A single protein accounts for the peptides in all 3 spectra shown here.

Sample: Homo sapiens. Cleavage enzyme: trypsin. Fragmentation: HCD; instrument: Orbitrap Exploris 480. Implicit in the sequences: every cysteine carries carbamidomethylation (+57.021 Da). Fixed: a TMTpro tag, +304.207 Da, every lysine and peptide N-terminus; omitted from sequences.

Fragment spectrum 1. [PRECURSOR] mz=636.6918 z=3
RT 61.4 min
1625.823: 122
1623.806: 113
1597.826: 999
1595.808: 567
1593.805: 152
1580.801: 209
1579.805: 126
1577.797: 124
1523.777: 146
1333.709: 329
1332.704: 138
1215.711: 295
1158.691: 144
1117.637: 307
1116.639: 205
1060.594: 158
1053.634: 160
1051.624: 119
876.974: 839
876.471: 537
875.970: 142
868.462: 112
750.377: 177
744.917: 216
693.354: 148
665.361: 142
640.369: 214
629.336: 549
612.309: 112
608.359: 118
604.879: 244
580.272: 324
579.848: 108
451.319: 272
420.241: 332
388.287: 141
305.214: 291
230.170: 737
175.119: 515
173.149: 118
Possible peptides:
1) DCIGPKPASAQR - very high, 99%
Explained peaks:
m/z 175.119: y1
m/z 629.336: y6
m/z 1158.691: y8
m/z 579.848: y8²⁺
m/z 1215.711: y9
m/z 608.359: y9²⁺
m/z 744.917: y11²⁺
m/z 420.241: b1
m/z 580.272: b2
m/z 693.354: b3
m/z 750.377: b4
m/z 640.369: b6²⁺
m/z 612.309: y6-NH3
m/z 665.361: a3
m/z 305.214: cleaved tag

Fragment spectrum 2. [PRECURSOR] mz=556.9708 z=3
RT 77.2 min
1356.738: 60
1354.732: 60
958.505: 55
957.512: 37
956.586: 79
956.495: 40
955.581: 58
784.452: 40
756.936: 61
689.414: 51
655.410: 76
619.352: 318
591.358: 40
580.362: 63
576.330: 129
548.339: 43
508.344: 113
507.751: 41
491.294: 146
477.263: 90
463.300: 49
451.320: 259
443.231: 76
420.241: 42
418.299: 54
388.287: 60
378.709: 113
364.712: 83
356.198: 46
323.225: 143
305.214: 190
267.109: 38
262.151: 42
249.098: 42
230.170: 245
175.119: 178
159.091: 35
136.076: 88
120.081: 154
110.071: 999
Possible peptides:
1) WQHEEFGK - very high, 99%
Explained peaks:
m/z 451.320: y1
m/z 508.344: y2
m/z 655.410: y3
m/z 784.452: y4
m/z 491.294: b1
m/z 619.352: b2
m/z 378.709: b3²⁺
m/z 443.231: b4²⁺
m/z 507.751: b5²⁺
m/z 463.300: a1
m/z 591.358: a2
m/z 249.098: HE-H2O internal
m/z 267.109: HE internal
m/z 110.071: immonium H
m/z 120.081: immonium F
m/z 159.091: immonium W
m/z 305.214: cleaved tag

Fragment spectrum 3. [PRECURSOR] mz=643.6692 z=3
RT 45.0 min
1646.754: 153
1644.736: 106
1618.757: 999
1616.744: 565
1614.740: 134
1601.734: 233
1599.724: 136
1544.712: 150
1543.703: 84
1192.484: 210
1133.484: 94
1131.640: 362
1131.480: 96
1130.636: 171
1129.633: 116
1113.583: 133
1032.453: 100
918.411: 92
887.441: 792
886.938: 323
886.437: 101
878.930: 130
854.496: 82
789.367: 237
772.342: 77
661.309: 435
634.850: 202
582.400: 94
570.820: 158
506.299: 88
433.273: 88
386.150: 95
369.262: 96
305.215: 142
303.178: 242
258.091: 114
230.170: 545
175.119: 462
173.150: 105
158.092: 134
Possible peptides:
1) KCNEQPCQTR - very high, 99%
Explained peaks:
m/z 175.119: y1
m/z 661.309: y5
m/z 789.367: y6
m/z 918.411: y7
m/z 1032.453: y8
m/z 1192.484: y9
m/z 369.262: b1²⁺
m/z 506.299: b3²⁺
m/z 570.820: b4²⁺
m/z 634.850: b5²⁺
m/z 158.092: y1-NH3
m/z 772.342: y6-NH3
m/z 386.150: QPC internal
m/z 305.215: cleaved tag

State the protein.
A disintegrin and metalloproteinase with thrombospondin motifs 19 (ADAMTS19, Q8TE59).

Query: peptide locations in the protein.
WQHEEFGK (409-416), KCNEQPCQTR (976-985), DCIGPKPASAQR (1025-1036).

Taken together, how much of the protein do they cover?
30 of its 1213 residues (2%).